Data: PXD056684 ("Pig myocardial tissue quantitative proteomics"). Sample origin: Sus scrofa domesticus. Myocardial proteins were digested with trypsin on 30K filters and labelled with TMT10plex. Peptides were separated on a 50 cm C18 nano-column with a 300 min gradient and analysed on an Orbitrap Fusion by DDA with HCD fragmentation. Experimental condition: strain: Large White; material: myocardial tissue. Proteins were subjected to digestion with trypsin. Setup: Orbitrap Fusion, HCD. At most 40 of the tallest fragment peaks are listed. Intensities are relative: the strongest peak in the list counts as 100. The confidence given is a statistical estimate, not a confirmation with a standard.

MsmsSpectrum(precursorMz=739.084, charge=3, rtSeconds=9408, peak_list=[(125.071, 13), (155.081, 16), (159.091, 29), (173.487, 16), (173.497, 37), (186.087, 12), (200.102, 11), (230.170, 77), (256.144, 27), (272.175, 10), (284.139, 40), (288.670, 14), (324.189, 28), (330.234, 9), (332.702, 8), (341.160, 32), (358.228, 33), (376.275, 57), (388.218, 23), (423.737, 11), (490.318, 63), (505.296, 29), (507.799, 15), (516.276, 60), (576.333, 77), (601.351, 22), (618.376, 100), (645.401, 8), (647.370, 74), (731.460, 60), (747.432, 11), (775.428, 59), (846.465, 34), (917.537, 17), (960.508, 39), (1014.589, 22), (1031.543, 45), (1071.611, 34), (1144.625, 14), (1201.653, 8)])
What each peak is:
m/z 155.08: internal GP
m/z 159.09: imm(W)
m/z 186.09: internal AN
m/z 200.10: internal AQ
m/z 230.17: whole tag
m/z 256.14: internal PW-CO
m/z 284.14: internal PW
m/z 330.23: a1
m/z 341.16: internal GPW
m/z 358.23: b1
m/z 376.28: y1
m/z 490.32: y2
m/z 505.30: b2
m/z 507.80: y6++
m/z 576.33: b3
m/z 601.35: y3-NH3
m/z 618.38: y3
m/z 647.37: b4
m/z 731.46: y4
m/z 747.43: a5
m/z 775.43: b5
m/z 846.47: b6
m/z 917.54: y5
m/z 960.51: b7
m/z 1014.59: y6
m/z 1031.54: b8
m/z 1071.61: y7
m/z 1144.63: b9
m/z 1201.65: b10
Suggested sequence: [TMT6plex]-QFAAQANAIGPWIQNK[TMT6plex]
Chance of being right: 99%
Calculated monoisotopic mass: 2214.2315 Da | Matched intensity: 82% | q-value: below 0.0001 | Source protein: Actinin alpha 2 (ACTN2, A0A8D1QD64) | Taxon: Sus scrofa